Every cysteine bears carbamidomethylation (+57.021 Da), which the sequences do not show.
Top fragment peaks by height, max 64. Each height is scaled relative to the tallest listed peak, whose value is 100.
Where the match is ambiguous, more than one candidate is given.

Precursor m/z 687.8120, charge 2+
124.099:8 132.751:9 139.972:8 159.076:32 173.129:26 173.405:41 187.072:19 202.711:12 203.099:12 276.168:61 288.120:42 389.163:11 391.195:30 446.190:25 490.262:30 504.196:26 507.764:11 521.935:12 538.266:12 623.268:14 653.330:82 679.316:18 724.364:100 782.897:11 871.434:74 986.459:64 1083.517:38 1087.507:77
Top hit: TGETDFAYVDTR - 99%
Modified residues: none; Precursor mass error: -0.3 ppm; Matched intensity: 71%; Backbone bonds with an ion: 9 of 11; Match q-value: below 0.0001; Precursor neutral mass: 1373.609 Da
What each peak is: 724.364 (y6), 653.330 (y5), 1087.507 (y9), 871.434 (y7), 986.459 (y8), 276.168 (y2), 288.120 (b3), 159.076 (b2), 490.262 (y4), 391.195 (y3), 504.196 (b5), 187.072 (GE internal), 389.163 (b4)

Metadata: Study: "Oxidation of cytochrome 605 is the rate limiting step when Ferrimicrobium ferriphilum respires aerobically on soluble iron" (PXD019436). In terms of species, the sample is from Ferrimicrobium acidiphilum DSM 19497. Sample conditions: strain: DSM 19497; material: cells. Digest: trypsin. These are HCD spectra acquired on Orbitrap Fusion.